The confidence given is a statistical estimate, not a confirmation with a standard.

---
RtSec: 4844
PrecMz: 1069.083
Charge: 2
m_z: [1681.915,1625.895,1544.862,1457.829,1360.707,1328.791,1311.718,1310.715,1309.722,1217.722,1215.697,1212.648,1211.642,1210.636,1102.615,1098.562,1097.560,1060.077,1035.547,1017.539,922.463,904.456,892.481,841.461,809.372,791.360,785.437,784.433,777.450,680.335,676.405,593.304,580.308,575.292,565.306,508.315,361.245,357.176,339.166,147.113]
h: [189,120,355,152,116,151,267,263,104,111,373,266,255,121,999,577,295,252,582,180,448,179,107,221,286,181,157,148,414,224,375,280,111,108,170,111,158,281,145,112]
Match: ELNVHSEILPLDTPAFTLK (secure, 99%)
Chemical formula: C98H157N23O30; Explained intensity: 72%; Bonds covered: 13 of 18; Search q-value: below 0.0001; Organism: Nasonia vitripennis; Measured neutral mass: 2136.151 Da; Residues whose order the peaks leave open: E1-N3, P10-L11, P14-A15, T17-L18
Peak assignments:
y1	147.113
b3-H2O	339.166
b3	357.176
y3	361.245
y4	508.315
a5	565.306
b5-H2O	575.292
b5	593.304
y6	676.405
b6	680.335
y7	777.450
b7-H2O	791.360
b7	809.372
y15++	841.461
y8	892.481
b8-H2O	904.456
b8	922.463
b9-H2O	1017.539
b9	1035.547
parent-H2O++	1060.077
y10	1102.615
y11	1215.697
y12	1328.791
b12	1360.707
y13	1457.829
y14	1544.862
y15	1681.915

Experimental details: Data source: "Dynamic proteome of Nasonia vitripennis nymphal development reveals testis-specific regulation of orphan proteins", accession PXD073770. Species: Nasonia vitripennis. The enzyme used for digestion was trypsin. The mass spectrometer used for acquisition was Q Exactive HF.